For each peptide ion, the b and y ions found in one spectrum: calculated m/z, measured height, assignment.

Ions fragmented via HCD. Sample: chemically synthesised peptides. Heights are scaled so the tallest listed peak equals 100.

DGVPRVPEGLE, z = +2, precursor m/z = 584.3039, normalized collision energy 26
148.060	35	y1
173.056	5	b2
261.145	8	y2
272.124	21	b3
318.166	2	y3
448.745	39	y8^2
454.235	3	b9^2
510.777	6	b10^2
525.278	2	b5
544.261	11	y5
624.346	11	b6
643.330	2	y6
799.431	2	y7
850.442	8	b8
896.484	100	y8
907.463	25	b9
1020.547	23	b10

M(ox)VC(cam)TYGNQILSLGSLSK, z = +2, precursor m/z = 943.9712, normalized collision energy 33
147.113	13	y1
234.145	33	y2
247.111	72	b2
347.229	14	y3
407.142	68	b3
434.261	19	y4
491.282	75	y5
508.189	15	b4
604.366	45	y6
671.253	3	b5
691.398	100	y7
804.483	77	y8
917.567	35	y9
970.376	11	b8
1045.625	18	y10
1159.668	18	y11
1216.690	76	y12
1379.753	39	y13
1480.801	19	y14
1640.831	15	y15

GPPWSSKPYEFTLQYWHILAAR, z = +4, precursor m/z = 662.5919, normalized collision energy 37
155.081	91	b2
175.119	32	y1
246.156	9	y2
252.134	11	b3
317.193	20	y3
340.714	22	y6^2
430.277	62	y4
515.285	11	y8^2
543.361	65	y5
612.278	7	b6
636.665	6	y15^3
680.420	100	y6
824.436	9	y13^2
831.762	6	y20^3
866.500	66	y7
905.967	6	y14^2
954.494	35	y15^2
1029.563	74	y8
1157.621	48	y9
1270.705	29	y10
1371.753	31	y11
1518.822	13	y12
1647.864	12	y13

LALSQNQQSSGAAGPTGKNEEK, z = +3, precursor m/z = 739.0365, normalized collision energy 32
147.113	8	y1
185.128	77	b2
276.155	15	y2
298.213	17	b3
385.245	8	b4
405.198	4	y3
451.733	14	y8^2
480.243	19	y9^2
513.303	4	b5
515.762	14	y10^2
519.241	13	y4
551.280	3	y11^2
579.791	10	y12^2
623.307	12	y13^2
627.346	3	b6
647.336	3	y5
666.823	25	y14^2
704.357	14	y6
730.852	18	y15^2
755.405	5	b7
794.882	13	y16^2
805.405	6	y7
851.903	47	y17^2
883.463	3	b8
902.458	27	y8
915.932	16	y18^2
959.448	100	y19^2
970.495	2	b9
1015.991	22	y20^2
1030.516	22	y10
1051.509	10	y21^2
1101.553	6	y11
1114.549	2	b11
1158.575	12	y12
1245.607	10	y13
1332.639	15	y14
1460.698	4	y15

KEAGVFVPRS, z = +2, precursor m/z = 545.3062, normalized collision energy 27
258.145	9	b2
329.182	9	b3
359.204	18	y3
458.272	18	y4
485.272	18	b5
605.341	55	y5
704.409	9	y6
761.430	36	y7
832.468	100	y8
961.510	73	y9

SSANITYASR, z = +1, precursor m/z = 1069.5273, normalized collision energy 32
175.071	13	b2
175.119	100	y1
262.151	16	y2
333.188	20	y3
360.151	85	b4
473.235	42	b5
496.251	26	y4
574.283	44	b6
597.299	25	y5
710.383	14	y6
895.463	13	y8

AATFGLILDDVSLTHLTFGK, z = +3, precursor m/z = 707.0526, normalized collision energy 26
143.081	12	b2
147.113	4	y1
204.134	5	y2
244.129	22	b3
351.203	5	y3
448.219	4	b5
452.250	6	y4
502.282	3	y9^2
551.816	4	y10^2
561.303	7	b6
565.334	4	y5
609.330	7	y11^2
666.843	17	y12^2
674.387	4	b7
702.393	8	y6
723.385	51	y13^2
779.927	50	y14^2
803.441	9	y7
836.469	24	y15^2
864.980	100	y16^2
916.525	5	y8
938.514	38	y17^2
989.038	20	y18^2
1003.557	13	y9
1024.557	3	y19^2
1102.625	3	y10
1217.652	3	y11
1332.679	6	y12
1445.763	4	y13
1558.848	1	y14